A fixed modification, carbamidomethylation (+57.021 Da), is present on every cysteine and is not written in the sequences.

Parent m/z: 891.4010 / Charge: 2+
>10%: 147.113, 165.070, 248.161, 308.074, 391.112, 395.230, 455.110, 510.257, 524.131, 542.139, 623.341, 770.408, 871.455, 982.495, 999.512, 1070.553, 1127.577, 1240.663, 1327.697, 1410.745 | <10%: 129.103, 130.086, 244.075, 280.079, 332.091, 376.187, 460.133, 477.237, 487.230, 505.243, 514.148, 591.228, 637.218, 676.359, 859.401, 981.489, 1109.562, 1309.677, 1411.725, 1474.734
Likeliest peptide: M[Oxidation]CM[Oxidation]SLGAQTFIDFTK
Reliability: almost certain
Molecular formula: C76H120N18O25S3 | Intensity explained: 86% | Bond coverage: 13 of 14 | Taxon: Gibberella zeae | Order not fixed by the main ion series: M1-C2
Identified fragments:
y10	1127.577
b2	308.074
y4	510.257
y12	1327.697
y7	871.455
y3	395.230
y5	623.341
b3-CH4SO	391.112
b3	455.110
y11	1240.663
y9	1070.553
y2	248.161
y6	770.408
b4-H2O	524.131
y8-NH3	982.495
b4	542.139
y8	999.512
y1	147.113
y13	1474.734
internal TFID	477.237
y1-H2O	129.103
b5-H2O	637.218
y12-H2O	1309.677
b2-CH4SO	244.075
y10-H2O	1109.562
a2	280.079
b5-CH4SO	591.228
p-CH4SO(2+)	859.401
y1-NH3	130.086
internal FID	376.187
a4	514.148

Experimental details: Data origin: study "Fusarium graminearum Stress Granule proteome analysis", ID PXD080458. Species of origin: Fusarium graminearum. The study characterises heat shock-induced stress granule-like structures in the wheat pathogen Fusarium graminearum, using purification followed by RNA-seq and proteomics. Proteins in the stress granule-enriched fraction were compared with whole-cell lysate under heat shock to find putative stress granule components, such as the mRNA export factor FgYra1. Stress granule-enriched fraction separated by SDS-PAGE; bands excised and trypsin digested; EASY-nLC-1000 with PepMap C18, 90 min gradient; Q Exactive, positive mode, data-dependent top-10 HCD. Conditions of this sample: extract: stress granule-enriched fraction. Cleaved with trypsin. Instrument | Q Exactive.